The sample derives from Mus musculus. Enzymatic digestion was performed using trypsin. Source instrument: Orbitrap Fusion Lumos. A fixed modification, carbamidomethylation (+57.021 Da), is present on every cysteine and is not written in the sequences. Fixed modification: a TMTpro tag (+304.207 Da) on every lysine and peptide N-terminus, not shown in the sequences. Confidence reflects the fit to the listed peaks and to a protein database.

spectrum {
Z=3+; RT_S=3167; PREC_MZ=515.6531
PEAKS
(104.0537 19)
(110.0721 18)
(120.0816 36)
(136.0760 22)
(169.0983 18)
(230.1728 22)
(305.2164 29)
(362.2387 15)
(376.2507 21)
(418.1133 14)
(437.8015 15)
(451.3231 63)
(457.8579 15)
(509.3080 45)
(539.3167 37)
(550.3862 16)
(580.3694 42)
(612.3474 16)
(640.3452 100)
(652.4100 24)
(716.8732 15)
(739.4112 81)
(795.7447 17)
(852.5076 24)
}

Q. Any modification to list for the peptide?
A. No, none.

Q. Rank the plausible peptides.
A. GFMVLIEK
Confidence: near certain, 99%

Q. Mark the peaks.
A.
104.0537: imm(M)
120.0816: imm(F)
305.2164: intact tag
362.2387: b1
451.3231: y1
509.3080: b2
580.3694: y2
612.3474: a3
640.3452: b3
739.4112: b4
852.5076: b5

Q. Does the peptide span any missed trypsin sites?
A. Missed sites: 0.

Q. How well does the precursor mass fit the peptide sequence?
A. The m/z should be 515.6504 in theory, so the error is +5.3 ppm.

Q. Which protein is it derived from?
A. Phosphatidylinositol-3,5-bisphosphate 3-phosphatase MTMR6 (Mtmr6, Q8VE11), residues 363 to 370 (not unique: other genes encoding it, 1).

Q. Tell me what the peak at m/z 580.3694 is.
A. That's y2 at m/z 580.3694, in other words the last 2 residues (EK), charge 1+.